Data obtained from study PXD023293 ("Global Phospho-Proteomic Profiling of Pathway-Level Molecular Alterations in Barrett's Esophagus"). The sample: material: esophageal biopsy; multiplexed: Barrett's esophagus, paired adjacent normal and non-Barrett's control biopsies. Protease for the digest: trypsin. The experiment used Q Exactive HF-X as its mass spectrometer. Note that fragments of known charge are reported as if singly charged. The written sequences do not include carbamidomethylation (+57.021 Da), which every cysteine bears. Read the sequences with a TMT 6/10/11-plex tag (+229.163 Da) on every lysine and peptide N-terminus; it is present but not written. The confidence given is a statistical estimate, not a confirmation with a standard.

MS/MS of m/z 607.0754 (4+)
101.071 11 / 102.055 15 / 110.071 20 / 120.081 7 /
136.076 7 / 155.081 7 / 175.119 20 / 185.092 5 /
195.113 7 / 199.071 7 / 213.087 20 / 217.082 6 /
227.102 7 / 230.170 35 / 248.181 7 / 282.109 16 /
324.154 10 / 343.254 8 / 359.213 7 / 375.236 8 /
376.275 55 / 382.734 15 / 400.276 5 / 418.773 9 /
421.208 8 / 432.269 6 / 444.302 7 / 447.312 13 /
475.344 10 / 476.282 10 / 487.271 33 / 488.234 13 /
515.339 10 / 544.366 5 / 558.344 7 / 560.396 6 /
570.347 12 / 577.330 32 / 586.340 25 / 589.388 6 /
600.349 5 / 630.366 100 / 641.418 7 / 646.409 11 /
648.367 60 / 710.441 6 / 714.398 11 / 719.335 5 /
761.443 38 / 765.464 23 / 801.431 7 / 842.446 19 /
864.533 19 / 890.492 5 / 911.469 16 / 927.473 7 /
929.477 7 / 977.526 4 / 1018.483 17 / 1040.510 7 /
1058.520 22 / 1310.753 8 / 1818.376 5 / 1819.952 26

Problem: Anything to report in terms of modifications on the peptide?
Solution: The answer is yes: deamidation on N14.

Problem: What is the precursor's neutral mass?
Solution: 2424.272 Da, calculated as (m/z − 1.00728) × 4.

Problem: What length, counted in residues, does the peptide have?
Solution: 18 residues long.

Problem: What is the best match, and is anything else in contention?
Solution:
- EQVQSCGPPPELLN[Deamidated]GNVK, probability 99%

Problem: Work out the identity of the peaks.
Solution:
376.275: y1
475.344: y2
589.388: y3
646.409: y4
761.443: y5
1310.753: y10
359.213: b1
487.271: b2
586.340: b3
714.398: b4
801.431: b5
1018.483: b7
911.469: y15-H2O^2
558.344: a3
324.154: int. PPE
421.208: int. PPPE
101.071: imm. Q
102.055: imm. E
230.170: whole tag

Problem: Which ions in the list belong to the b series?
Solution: b1, b2, b3, b4, b5 and b7.

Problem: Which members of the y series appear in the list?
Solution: y1, y2, y3, y4, y5 and y10.

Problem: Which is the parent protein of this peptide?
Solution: Complement factor H (CFH, P08603), residues 625 to 642.